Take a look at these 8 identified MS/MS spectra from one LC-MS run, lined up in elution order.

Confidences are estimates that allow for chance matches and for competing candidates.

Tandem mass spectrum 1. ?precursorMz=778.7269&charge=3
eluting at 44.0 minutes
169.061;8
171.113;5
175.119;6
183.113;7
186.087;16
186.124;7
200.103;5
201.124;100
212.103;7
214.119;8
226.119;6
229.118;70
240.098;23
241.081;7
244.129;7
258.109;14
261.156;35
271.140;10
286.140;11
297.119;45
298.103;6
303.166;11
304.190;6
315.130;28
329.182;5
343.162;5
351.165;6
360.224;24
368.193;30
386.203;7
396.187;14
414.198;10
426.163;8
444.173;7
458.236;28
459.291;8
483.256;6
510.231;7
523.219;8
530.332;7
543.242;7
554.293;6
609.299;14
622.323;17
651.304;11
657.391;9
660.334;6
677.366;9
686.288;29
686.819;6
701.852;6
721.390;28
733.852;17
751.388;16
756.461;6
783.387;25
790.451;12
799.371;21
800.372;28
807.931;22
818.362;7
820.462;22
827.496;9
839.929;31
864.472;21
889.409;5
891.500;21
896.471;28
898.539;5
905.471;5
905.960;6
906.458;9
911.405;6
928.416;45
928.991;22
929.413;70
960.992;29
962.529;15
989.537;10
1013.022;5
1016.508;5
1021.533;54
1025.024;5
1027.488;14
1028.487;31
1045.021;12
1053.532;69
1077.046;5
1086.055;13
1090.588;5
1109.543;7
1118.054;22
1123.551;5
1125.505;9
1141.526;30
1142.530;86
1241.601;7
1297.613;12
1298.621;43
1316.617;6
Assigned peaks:
| m/z | ion |
|---|---|
| 261.156 | y2+ +NK |
| 360.224 | y3+ +V |
| 459.291 | y4+ +V |
| 530.332 | y5+ +A |
| 677.366 | y6+ +M[+15.9949] |
| 790.451 | y7+ +I |
| 905.471 | y8+ +D |
| 660.334 | y11++ +REE |
| 733.852 | y12++ +M[+15.9949] |
| 783.387 | y13++ +V |
| 839.929 | y14++ +L |
| 896.471 | y15++ +L |
| 960.992 | y16++ +E |
| 1025.024 | y17++ +Q |
| 1053.532 | y18++ +G |
| 1118.054 | y19++ +E |
| 229.118 | b2+ +VE |
| 286.140 | b3+ +G |
| 414.198 | b4+ +Q |
| 543.242 | b5+ +E |
| 244.129 | y2-NH3+ |
| 1016.508 | y9-H2O+ |
| 701.852 | y12-CH4SO++ |
| 751.388 | y13-CH4SO++ |
| 807.931 | y14-CH4SO++ |
| 864.472 | y15-CH4SO++ |
| 928.991 | y16-CH4SO++ |
| 1021.533 | y18-CH4SO++ |
| 1045.021 | y18-NH3++ |
| 1086.055 | y19-CH4SO++ |
| 1109.543 | y19-NH3++ |
| 396.187 | b4-H2O+ |
| 201.124 | a2+ |
| 386.203 | a4+ |
| 297.119 | int. EGQ-H2O |
| 315.130 | int. EGQ |
| 444.173 | int. EGQE |
Plausible peptides:
1) VEGQELLVM[+15.9949]REEDIM[+15.9949]AVVNK [almost certain, 99%]
Explained intensity: 47%
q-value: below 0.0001

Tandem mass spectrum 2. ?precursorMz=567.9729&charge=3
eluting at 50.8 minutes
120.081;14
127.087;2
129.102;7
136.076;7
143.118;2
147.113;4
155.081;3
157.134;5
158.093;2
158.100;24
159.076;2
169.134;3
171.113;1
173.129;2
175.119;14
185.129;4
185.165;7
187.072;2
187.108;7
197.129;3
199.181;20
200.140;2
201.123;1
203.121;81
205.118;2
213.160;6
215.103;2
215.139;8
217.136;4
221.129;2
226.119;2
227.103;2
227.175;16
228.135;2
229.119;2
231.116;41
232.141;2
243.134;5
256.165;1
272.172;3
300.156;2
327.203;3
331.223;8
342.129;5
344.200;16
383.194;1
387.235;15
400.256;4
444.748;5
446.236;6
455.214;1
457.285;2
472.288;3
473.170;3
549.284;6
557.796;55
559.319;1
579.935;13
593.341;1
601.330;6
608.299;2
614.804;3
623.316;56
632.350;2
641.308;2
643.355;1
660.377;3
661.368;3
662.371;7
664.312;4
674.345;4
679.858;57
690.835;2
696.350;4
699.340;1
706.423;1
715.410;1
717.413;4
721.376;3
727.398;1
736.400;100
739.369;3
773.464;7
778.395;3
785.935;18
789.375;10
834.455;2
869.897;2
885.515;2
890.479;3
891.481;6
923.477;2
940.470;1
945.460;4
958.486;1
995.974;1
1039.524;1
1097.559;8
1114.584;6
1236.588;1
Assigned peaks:
| m/z | ion |
|---|---|
| 175.119 | y1+ +R |
| 331.223 | y2+ +R |
| 660.377 | y5+ +SLE |
| 773.464 | y6+ +L |
| 387.235 | y6++ |
| 444.748 | y7++ +D |
| 1114.584 | y9+ +PE |
| 557.796 | y9++ |
| 623.316 | y10++ +M |
| 679.858 | y11++ +I |
| 736.400 | y12++ +L |
| 785.935 | y13++ +V |
| 231.116 | b2+ +MV |
| 344.200 | b3+ +L |
| 457.285 | b4+ +I |
| 158.093 | y1-NH3+ |
| 643.355 | y5-NH3+ |
| 1097.559 | y9-NH3+ |
| 549.284 | y9-NH3++ |
| 614.804 | y10-NH3++ |
| 727.398 | y12-H2O++ |
| 203.121 | a2+ |
| 173.129 | int. LS-CO |
| 185.165 | int. VL-CO |
| 199.181 | int. LI-CO |
| 201.123 | int. LS |
| 213.160 | int. VL |
| 215.139 | int. LE-CO |
| 227.103 | int. PE |
| 227.175 | int. LI |
| 229.119 | int. DL |
| 243.134 | int. LE |
| 342.129 | int. PED |
| 455.214 | int. PEDL |
| 473.170 | int. MPED |
Plausible peptides:
1) MVLIMPEDLSLERR [almost certain, 99%]
Explained intensity: 71%
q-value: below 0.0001

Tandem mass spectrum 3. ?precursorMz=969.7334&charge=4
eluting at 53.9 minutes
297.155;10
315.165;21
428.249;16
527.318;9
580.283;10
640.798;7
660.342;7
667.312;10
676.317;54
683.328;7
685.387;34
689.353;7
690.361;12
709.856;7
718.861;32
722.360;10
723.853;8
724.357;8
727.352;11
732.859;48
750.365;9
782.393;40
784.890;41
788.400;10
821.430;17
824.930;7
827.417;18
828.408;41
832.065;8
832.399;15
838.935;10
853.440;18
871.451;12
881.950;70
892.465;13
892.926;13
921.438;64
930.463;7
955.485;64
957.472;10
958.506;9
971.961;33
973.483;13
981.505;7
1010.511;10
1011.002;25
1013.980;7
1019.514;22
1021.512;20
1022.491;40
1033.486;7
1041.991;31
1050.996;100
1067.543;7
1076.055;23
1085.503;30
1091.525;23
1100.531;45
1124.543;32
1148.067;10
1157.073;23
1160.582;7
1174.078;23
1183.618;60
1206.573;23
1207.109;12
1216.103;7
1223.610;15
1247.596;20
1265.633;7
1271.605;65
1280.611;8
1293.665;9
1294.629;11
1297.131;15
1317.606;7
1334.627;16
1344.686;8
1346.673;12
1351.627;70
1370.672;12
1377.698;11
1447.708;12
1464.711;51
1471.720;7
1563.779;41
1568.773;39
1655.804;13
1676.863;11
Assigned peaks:
| m/z | ion |
|---|---|
| 690.361 | y5+ |
| 827.417 | y6+ +H |
| 1085.503 | y8+ +EE |
| 1271.605 | y10+ +SV |
| 1370.672 | y11+ +V |
| 1471.720 | y12+ +T |
| 1568.773 | y13+ +P |
| 784.890 | y13++ |
| 1655.804 | y14+ +S |
| 828.408 | y14++ |
| 892.926 | y15++ +E |
| 921.438 | y16++ +G |
| 971.961 | y17++ +T |
| 1022.491 | y18++ +T |
| 1050.996 | y19++ +G |
| 1100.531 | y20++ +V |
| 1157.073 | y21++ +I |
| 722.360 | b6+ |
| 821.430 | b7+ +V |
| 892.465 | b8+ +A |
| 1021.512 | b9+ +E |
| 1351.627 | b13+ |
| 676.317 | b13++ |
| 1464.711 | b14+ +I |
| 732.859 | b14++ |
| 1563.779 | b15+ +V |
| 782.393 | b15++ |
| 1676.863 | b16+ +I |
| 838.935 | b16++ |
| 1346.673 | b27++ |
| 727.352 | y12-H2O++ |
| 1013.980 | y18-NH3++ |
| 1041.991 | y19-H2O++ |
| 1091.525 | y20-H2O++ |
| 1148.067 | y21-H2O++ |
| 667.312 | b13-H2O++ |
| 723.853 | b14-H2O++ |
| 958.506 | b19-H2O++ |
| 724.357 | b14-H2O++ iso1 |
Plausible peptides:
1) ALVDWHVAEGTDGIVIVGTTGESPTVSVEEHC[+57.0215]ELIR [almost certain, 99%]
Explained intensity: 58%
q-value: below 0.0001

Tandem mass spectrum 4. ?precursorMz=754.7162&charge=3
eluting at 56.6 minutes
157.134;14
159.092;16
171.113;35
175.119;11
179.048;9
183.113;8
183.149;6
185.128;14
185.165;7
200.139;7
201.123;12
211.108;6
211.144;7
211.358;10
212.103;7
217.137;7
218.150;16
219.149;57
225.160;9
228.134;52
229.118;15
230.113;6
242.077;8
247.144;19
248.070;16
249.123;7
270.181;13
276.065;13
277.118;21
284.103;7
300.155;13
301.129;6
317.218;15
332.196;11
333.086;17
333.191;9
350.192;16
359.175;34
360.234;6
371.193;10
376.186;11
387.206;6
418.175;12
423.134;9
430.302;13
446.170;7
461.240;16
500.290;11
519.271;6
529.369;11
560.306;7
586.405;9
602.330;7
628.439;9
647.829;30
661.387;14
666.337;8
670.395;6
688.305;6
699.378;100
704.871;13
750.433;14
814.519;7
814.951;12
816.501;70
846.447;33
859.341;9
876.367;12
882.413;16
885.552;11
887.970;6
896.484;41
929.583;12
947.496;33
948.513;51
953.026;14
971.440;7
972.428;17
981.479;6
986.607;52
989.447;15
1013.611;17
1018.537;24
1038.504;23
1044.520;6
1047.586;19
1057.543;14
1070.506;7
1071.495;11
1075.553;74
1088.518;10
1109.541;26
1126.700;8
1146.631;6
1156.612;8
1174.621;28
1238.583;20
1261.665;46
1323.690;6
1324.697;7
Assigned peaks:
| m/z | ion |
|---|---|
| 175.119 | y1+ +R |
| 602.330 | y5+ |
| 699.378 | y6+ +P |
| 350.192 | y6++ |
| 846.447 | y7+ +F |
| 947.496 | y8+ +T |
| 1018.537 | y9+ +A |
| 1075.553 | y10+ +G |
| 1174.621 | y11+ +V |
| 301.129 | b2+ +WN |
| 688.305 | b6+ |
| 876.367 | b8+ +MG |
| 989.447 | b9+ +L |
| 1088.518 | b10+ +V |
| 1057.543 | y10-H2O+ |
| 1156.612 | y11-H2O+ |
| 284.103 | b2-NH3+ |
| 859.341 | b8-NH3+ |
| 971.440 | b9-H2O+ |
| 972.428 | b9-NH3+ |
| 1070.506 | b10-H2O+ |
| 1071.495 | b10-NH3+ |
| 212.103 | int. GAT-H2O |
| 228.134 | int. VGA |
| 230.113 | int. GAT |
| 418.175 | int. TGQM |
| 159.092 | immonium W |
Plausible peptides:
1) WNTTGQMGLVVGATFPNEIAR [almost certain, 99%]
Explained intensity: 33%
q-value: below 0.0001
Probably co-isolated: VAVEAGVTDFWWK, 2+, precursor 754.38. Ions: b2+ 171.113, b3+ 270.181, y2+ 333.191, y3+ 519.271, y4+ 666.337, y6+ 882.413, y7+ 981.479, y8+ 1038.504, y9+ 1109.541, y10+ 1238.583

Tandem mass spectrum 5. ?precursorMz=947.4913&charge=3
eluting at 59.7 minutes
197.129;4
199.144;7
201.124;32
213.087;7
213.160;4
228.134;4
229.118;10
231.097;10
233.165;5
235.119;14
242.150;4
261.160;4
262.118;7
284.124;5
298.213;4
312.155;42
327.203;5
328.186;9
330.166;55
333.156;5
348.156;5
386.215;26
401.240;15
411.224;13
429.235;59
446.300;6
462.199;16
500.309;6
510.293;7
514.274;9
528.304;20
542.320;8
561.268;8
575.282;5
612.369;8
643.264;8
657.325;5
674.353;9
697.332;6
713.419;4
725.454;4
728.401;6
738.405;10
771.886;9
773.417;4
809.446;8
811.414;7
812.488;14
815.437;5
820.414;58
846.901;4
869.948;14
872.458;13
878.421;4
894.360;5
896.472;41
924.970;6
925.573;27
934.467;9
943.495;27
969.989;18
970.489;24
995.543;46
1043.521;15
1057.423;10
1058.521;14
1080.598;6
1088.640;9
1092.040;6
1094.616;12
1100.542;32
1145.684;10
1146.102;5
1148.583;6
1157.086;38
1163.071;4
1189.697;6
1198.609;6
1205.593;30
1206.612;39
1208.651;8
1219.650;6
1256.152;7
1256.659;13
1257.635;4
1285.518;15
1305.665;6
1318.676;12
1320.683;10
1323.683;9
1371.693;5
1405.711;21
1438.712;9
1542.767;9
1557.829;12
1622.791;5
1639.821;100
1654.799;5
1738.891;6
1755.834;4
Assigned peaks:
| m/z | ion |
|---|---|
| 386.215 | y3+ +PNR |
| 514.274 | y4+ +Q |
| 728.401 | y6+ +TL |
| 815.437 | y7+ +S |
| 872.458 | y8+ +G |
| 943.495 | y9+ +A |
| 1058.521 | y10+ +D |
| 1205.593 | y11+ +F |
| 1318.676 | y12+ +I |
| 1405.711 | y13+ +S |
| 1542.767 | y14+ +H |
| 771.886 | y14++ |
| 1639.821 | y15+ +P |
| 820.414 | y15++ |
| 1738.891 | y16+ +V |
| 869.948 | y16++ |
| 934.467 | y17++ +E |
| 969.989 | y18++ +A |
| 1043.521 | y19++ +F |
| 1100.542 | y20++ +N |
| 1157.086 | y21++ +I |
| 1206.612 | y22++ +V |
| 1256.152 | y23++ +V |
| 1320.683 | y24++ +E |
| 201.124 | b2+ +VT |
| 330.166 | b3+ +E |
| 429.235 | b4+ +V |
| 528.304 | b5+ +V |
| 1622.791 | y15-NH3+ |
| 811.414 | y15-H2O++ |
| 1092.040 | y20-NH3++ |
| 1148.583 | y21-NH3++ |
| 312.155 | b3-H2O+ |
| 411.224 | b4-H2O+ |
| 510.293 | b5-H2O+ |
| 738.405 | b7-NH3+ |
| 401.240 | a4+ |
| 500.309 | a5+ |
| 197.129 | int. VP |
| 199.144 | int. VV |
| 213.087 | int. TE-H2O |
| 213.160 | int. VI |
| 228.134 | int. IN |
| 229.118 | int. EV |
| 231.097 | int. TE |
| 233.165 | int. IF-CO |
| 235.119 | int. PH |
| 242.150 | int. LQ |
| 261.160 | int. IF |
| 262.118 | int. NF |
| 327.203 | int. VIN |
| 328.186 | int. EVV |
| 333.156 | int. NFA |
| 348.156 | int. FAE |
| 462.199 | int. NFAE |
| 697.332 | int. PHSIFD |
| 970.489 | y18++ iso1 |
| 1256.659 | y23++ iso1 |
Plausible peptides:
1) VTEVVINFAEVPHSIFDAGSTLQPNR [almost certain, 99%]
Explained intensity: 72%
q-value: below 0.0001

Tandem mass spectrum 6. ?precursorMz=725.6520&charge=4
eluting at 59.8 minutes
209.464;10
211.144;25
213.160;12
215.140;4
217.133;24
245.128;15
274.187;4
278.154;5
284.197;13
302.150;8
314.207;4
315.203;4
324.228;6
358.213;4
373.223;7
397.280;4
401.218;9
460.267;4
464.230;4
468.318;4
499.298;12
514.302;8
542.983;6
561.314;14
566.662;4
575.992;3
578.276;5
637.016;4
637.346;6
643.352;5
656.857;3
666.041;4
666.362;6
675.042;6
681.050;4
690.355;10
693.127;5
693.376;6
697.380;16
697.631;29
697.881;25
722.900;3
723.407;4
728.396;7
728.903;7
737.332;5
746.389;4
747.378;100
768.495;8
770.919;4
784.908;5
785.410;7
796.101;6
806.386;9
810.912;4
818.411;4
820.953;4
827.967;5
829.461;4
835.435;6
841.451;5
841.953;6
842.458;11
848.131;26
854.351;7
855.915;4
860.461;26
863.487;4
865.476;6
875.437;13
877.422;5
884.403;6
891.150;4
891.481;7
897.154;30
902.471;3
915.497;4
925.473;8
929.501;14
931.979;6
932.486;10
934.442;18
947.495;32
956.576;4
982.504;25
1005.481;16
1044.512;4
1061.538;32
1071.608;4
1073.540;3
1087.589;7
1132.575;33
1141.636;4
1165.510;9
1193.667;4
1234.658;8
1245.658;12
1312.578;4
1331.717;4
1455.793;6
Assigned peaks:
| m/z | ion |
|---|---|
| 274.187 | y2+ +VR |
| 460.267 | y3+ +W |
| 561.314 | y4+ +T |
| 690.355 | y5+ +E |
| 747.378 | y6+ +G |
| 860.461 | y7+ +I |
| 947.495 | y8+ +S |
| 1061.538 | y9+ +N |
| 1132.575 | y10+ +A |
| 1245.658 | y11+ +L |
| 1455.793 | y13+ +PL |
| 728.396 | y13++ |
| 820.953 | y15++ +GK |
| 796.101 | y21+++ |
| 848.131 | y23+++ +GV |
| 897.154 | y24+++ +F |
| 929.501 | y25+++ +P |
| 697.380 | y25++++ |
| 211.144 | b2+ +LP |
| 358.213 | b3+ +F |
| 514.302 | b5+ +GV |
| 722.900 | b13++ |
| 827.967 | b15++ +PL |
| 842.458 | y7-H2O+ |
| 1044.512 | y9-NH3+ |
| 1234.658 | y22-NH3++ |
| 213.160 | int. VI |
| 217.133 | int. PF-CO |
| 245.128 | int. PF |
| 302.150 | int. PFG |
| 324.228 | int. PLL |
| 401.218 | int. PFGV |
| 697.631 | y25++++ iso1 |
| 697.881 | y25++++ iso2 |
| 723.407 | b13++ iso1 |
| 728.903 | y13++ iso1 |
Plausible peptides:
1) LPFGVIVFRDDGKPLLANSIGETWVR [almost certain, 99%]
Explained intensity: 60%
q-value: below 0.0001

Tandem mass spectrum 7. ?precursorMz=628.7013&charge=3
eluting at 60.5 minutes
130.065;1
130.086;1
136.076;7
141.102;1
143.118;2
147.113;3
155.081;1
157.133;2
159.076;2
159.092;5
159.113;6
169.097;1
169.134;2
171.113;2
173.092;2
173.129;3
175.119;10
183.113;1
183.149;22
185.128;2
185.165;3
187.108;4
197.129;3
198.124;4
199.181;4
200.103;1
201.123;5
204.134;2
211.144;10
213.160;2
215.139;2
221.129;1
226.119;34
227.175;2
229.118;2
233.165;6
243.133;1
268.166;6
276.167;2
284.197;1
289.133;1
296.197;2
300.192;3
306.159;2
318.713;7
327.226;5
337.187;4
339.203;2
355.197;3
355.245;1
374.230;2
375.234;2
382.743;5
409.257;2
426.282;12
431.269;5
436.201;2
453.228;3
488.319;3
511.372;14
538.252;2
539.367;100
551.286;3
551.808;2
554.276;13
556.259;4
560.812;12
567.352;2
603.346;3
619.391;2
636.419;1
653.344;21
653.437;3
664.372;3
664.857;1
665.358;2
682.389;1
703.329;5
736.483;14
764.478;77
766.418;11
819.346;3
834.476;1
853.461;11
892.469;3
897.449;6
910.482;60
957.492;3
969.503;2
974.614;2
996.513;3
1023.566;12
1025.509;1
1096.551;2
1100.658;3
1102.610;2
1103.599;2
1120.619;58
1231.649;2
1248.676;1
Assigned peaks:
| m/z | ion |
|---|---|
| 175.119 | y1+ +R |
| 306.159 | y2+ +M |
| 453.228 | y3+ +F |
| 554.276 | y4+ +T |
| 653.344 | y5+ +V |
| 853.461 | y7+ +SL |
| 910.482 | y8+ +G |
| 1023.566 | y9+ +L |
| 1120.619 | y10+ +P |
| 560.812 | y10++ |
| 1248.676 | y11+ +Q |
| 355.245 | b3+ +RVV |
| 426.282 | b4+ +A |
| 539.367 | b5+ +L |
| 636.419 | b6+ +P |
| 318.713 | b6++ |
| 764.478 | b7+ +Q |
| 382.743 | b7++ |
| 431.269 | b8++ +P |
| 974.614 | b9+ +L |
| 289.133 | y2-NH3+ |
| 436.201 | y3-NH3+ |
| 892.469 | y8-H2O+ |
| 1102.610 | y10-H2O+ |
| 1103.599 | y10-NH3+ |
| 551.808 | y10-H2O++ |
| 1231.649 | y11-NH3+ |
| 664.857 | y12-NH3++ |
| 409.257 | b4-NH3+ |
| 619.391 | b6-NH3+ |
| 374.230 | b7-NH3++ |
| 1100.658 | b11-H2O+ |
| 511.372 | a5+ |
| 736.483 | a7+ |
| 143.118 | int. VA-CO |
| 157.133 | int. AL-CO |
| 171.113 | int. VA |
| 173.129 | int. SL-CO |
| 183.113 | int. SL-H2O |
| 183.149 | int. LP-CO |
| 185.128 | int. AL |
| 185.165 | int. LV-CO |
| 198.124 | int. PQ-CO |
| 201.123 | int. SL |
| 211.144 | int. LP |
| 213.160 | int. LV |
| 226.119 | int. PQ |
| 268.166 | int. PLG |
| 284.197 | int. VAL |
| 300.192 | int. SLV |
| 339.203 | int. LPQ |
| 355.197 | int. PLGS |
| 567.352 | int. PLGSLV |
| 665.358 | y12-NH3++ iso1 |
Plausible peptides:
1) RVVALPQPLGSLVTFMR [almost certain, 99%]
Explained intensity: 81%
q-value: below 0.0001

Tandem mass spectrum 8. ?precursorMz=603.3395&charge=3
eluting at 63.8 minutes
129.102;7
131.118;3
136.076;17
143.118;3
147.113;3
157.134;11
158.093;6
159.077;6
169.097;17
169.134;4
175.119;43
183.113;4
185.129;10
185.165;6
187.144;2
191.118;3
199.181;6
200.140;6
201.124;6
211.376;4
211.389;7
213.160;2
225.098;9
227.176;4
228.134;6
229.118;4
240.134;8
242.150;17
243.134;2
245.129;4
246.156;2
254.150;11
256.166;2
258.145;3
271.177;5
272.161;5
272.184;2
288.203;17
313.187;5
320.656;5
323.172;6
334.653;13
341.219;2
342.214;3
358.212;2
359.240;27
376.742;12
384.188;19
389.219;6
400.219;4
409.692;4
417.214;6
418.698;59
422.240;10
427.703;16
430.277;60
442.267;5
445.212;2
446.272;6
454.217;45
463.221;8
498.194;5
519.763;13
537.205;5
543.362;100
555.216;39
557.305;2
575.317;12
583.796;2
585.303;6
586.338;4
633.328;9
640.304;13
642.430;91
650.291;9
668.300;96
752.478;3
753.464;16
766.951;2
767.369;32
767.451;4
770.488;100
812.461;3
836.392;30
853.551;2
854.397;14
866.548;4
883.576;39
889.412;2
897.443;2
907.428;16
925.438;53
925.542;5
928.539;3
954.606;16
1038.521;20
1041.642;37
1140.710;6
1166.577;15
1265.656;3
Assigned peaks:
| m/z | ion |
|---|---|
| 175.119 | y1+ +R |
| 288.203 | y2+ +L |
| 359.240 | y3+ +A |
| 430.277 | y4+ +A |
| 543.362 | y5+ +L |
| 272.184 | y5++ |
| 642.430 | y6+ +V |
| 770.488 | y7+ +Q |
| 883.576 | y8+ +L |
| 954.606 | y9+ +A |
| 1041.642 | y10+ +S |
| 1140.710 | y11+ +V |
| 225.098 | b2+ +HS |
| 498.194 | b5+ +TGD |
| 555.216 | b6+ +G |
| 668.300 | b7+ +I |
| 334.653 | b7++ |
| 767.369 | b8+ +V |
| 384.188 | b8++ |
| 854.397 | b9+ +S |
| 427.703 | b9++ |
| 925.438 | b10+ +A |
| 463.221 | b10++ |
| 1038.521 | b11+ +L |
| 519.763 | b11++ |
| 1166.577 | b12+ +Q |
| 583.796 | b12++ |
| 1265.656 | b13+ +V |
| 633.328 | b13++ |
| 158.093 | y1-NH3+ |
| 271.177 | y2-NH3+ |
| 342.214 | y3-NH3+ |
| 753.464 | y7-NH3+ |
| 866.548 | y8-NH3+ |
| 537.205 | b6-H2O+ |
| 650.291 | b7-H2O+ |
| 836.392 | b9-H2O+ |
| 418.698 | b9-H2O++ |
| 907.428 | b10-H2O+ |
| 454.217 | b10-H2O++ |
| 640.304 | a7+ |
| 897.443 | a10+ |
| 157.134 | int. AL-CO |
| 159.077 | int. TG |
| 185.129 | int. AL |
| 185.165 | int. IV-CO |
| 200.140 | int. QV-CO |
| 213.160 | int. IV |
| 228.134 | int. QV |
| 240.134 | int. VSA-H2O |
| 242.150 | int. LQ |
| 254.150 | int. SAL-H2O |
| 256.166 | int. LAA |
| 258.145 | int. VSA |
| 272.161 | int. SAL |
| 313.187 | int. ALQ |
| 341.219 | int. LQV |
| 400.219 | int. SALQ |
Plausible peptides:
1) HSTGDGIVSALQVLAALR [almost certain, 99%]
Explained intensity: 85%
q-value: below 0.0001

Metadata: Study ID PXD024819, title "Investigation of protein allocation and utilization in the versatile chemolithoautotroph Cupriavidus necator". Source species: Cupriavidus necator H16. Conditions of this sample: strain: H16 (DSM 428); genome: GCA_000009285.2; material: whole cells; setting: chemostat steady state; medium: minimal medium, ammonium limitation (fructose carbon source); dilution rate: 0.20 per hour. Digestion enzyme: trypsin. Fragmentation by HCD; spectra measured on Q Exactive HF.